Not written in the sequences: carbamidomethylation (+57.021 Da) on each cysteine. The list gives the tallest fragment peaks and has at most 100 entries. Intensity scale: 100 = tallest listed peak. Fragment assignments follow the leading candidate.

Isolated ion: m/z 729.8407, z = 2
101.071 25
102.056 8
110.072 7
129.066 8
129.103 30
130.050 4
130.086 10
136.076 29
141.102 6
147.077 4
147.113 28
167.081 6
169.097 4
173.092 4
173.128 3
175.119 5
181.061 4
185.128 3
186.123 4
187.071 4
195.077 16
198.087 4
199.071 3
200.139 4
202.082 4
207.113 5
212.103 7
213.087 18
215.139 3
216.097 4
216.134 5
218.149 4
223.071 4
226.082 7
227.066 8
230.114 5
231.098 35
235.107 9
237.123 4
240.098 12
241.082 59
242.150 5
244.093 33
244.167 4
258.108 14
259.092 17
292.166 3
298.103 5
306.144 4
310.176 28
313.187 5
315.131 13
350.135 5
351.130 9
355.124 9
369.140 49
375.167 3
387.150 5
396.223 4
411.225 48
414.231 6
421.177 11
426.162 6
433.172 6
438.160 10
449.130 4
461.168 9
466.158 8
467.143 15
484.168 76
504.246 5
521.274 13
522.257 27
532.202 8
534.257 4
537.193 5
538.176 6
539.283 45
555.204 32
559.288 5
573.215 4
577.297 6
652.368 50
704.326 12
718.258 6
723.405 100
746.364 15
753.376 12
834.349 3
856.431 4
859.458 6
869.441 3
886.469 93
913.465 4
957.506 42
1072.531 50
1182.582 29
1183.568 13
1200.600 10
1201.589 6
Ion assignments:
147.113 → y1 +K
310.176 → y2 +Y
411.225 → y3 +T
539.283 → y4 +Q
652.368 → y5 +I
723.405 → y6 +A
886.469 → y7 +Y
957.506 → y8 +A
1072.531 → y9 +D
1200.600 → y10 +Q
259.092 → b2 +EE
387.150 → b3 +Q
573.215 → b5 +DA
129.103 → y1-18
130.086 → y1-17
292.166 → y2-18
521.274 → y4-18
522.257 → y4-17
869.441 → y7-17
1182.582 → y10-18
1183.568 → y10-17
241.082 → b2-18
369.140 → b3-18
484.168 → b4-18
555.204 → b5-18
102.056 → a1
231.098 → a2
185.128 → internal AI
187.071 → internal DA
207.113 → internal AY-28
212.103 → internal QT-18
216.097 → internal QD-28
230.114 → internal QT
235.107 → internal AY
240.098 → internal EQ-18
242.150 → internal IQ
244.093 → internal QD
258.108 → internal EQ
306.144 → internal AYA
313.187 → internal AIQ
315.131 → internal QDA
350.135 → internal DAY
101.071 → imm. Q
136.076 → imm. Y
Likeliest peptide: EEQDAYAIQTYK - 99%
PTMs: none | Formula: C64H95N15O24 | Theoretical neutral mass: 1457.6674 Da | Source protein: acetyl-CoA C-acetyltransferase (BJF96_g4310, A0A2J8ECN1) | Location: 178-189 | Order not fixed by the main ion series: none

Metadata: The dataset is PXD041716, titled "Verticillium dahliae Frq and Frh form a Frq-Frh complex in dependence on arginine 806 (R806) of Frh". Species sampled: Verticillium dahliae JR2. Sample conditions: strain: JR2; material: mycelium; medium: simulated xylem medium; time: 2 days; extract: GFP pull-down eluate. Digestion enzyme: trypsin. These spectra were measured on Q Exactive HF. Peaks come from MaxQuant's processed lists, in which most multiply charged fragments are given as 1+.